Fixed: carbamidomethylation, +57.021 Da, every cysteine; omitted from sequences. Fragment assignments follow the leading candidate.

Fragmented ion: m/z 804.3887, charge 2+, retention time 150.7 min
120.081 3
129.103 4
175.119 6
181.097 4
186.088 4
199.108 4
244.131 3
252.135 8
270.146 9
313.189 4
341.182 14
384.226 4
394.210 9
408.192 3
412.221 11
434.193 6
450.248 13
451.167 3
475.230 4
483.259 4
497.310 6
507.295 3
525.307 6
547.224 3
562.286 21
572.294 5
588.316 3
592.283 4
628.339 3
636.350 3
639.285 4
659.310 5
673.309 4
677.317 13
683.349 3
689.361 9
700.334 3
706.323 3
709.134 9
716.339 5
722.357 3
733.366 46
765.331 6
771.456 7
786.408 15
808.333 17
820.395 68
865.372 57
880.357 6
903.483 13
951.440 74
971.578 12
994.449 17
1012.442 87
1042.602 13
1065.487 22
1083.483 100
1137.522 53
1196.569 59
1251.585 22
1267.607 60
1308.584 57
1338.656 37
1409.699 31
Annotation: 434.193 (y4), 562.286 (y5 +K), 677.317 (y6 +D), 865.372 (y8 +GM), 1012.442 (y9 +F), 1083.483 (y10 +A), 1196.569 (y11 +L), 1267.607 (y12 +A), 1338.656 (y13 +A), 1409.699 (y14 +A), 199.108 (b2 +PT), 270.146 (b3 +A), 341.182 (b4 +A), 412.221 (b5 +A), 525.307 (b6 +L), 129.103 (y1-H2O), 659.310 (y6-H2O), 994.449 (y9-H2O), 1065.487 (y10-H2O), 181.097 (b2-H2O), 252.135 (b3-H2O), 394.210 (b5-H2O), 507.295 (b6-H2O), 313.189 (a4), 384.226 (a5), 497.310 (a6), 244.131 (DK internal), 451.167 (FGMD internal), 120.081 (immonium F)
First choice: PTAAALAFGMDKDDGK (firm)
Modifications: none
Formula: C69H110N18O24S
Monoisotopic mass: 1606.7661 Da
Mass error: -2.0 ppm
Intensity explained: 55%
Cleavages seen: 10 of 15
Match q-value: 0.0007
Organism: Toxoplasma gondii
Termini: one end was not made by the enzyme

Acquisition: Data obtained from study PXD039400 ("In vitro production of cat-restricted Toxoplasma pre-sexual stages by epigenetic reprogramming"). The study's record names Homo sapiens and Toxoplasma gondii RH. Conditions of this sample: strain: RH AP2XII-1 mAID / AP2XI-2 mAID; material: infected human foreskin fibroblast cells; genotype: AP2XII-1 and AP2XI-2 conditional double knockdown (auxin-inducible degron); treatment: indole-3-acetic acid (AP2 depletion); time: 48 h; medium: DMEM with 10% fetal bovine serum. Protease used: trypsin. The peptides were measured on Q Exactive HF.